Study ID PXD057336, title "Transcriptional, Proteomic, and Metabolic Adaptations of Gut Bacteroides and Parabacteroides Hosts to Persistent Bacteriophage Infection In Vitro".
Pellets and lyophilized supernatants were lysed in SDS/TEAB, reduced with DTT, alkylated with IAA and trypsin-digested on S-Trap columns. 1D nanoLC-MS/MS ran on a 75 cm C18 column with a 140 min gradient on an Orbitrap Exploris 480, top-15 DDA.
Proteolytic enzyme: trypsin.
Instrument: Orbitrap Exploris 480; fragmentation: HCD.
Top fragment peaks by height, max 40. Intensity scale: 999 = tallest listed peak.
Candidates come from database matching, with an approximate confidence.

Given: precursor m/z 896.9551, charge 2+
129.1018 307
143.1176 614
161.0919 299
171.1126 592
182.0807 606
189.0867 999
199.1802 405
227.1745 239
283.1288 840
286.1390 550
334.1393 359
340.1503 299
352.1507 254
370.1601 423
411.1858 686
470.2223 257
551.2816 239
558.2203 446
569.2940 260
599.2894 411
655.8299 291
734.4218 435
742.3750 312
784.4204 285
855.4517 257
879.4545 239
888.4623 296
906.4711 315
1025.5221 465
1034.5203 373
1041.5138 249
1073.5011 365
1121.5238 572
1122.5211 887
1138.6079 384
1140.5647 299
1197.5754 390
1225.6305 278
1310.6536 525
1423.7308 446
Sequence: AVDPSVADKANELISTY
Certainty: very high
Monoisotopic mass: 1791.8891 Da | Mass error: +3.7 ppm | Explained intensity: 40% | Bond coverage: 9 of 16 | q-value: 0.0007 | Observed mass: 1791.896 Da | Residues whose order the peaks leave open: A1-V2, P4-S5, A7-E12
Fragment annotation:
143.1176: a2
171.1126: b2
182.0807: y1
283.1288: y2
286.1390: b3
352.1507: y3-H2O
370.1601: y3
470.2223: b5
551.2816: b6-H2O
569.2940: b6
599.2894: b12++
655.8299: b13++
1197.5754: b12
1310.6536: b13
1423.7308: b14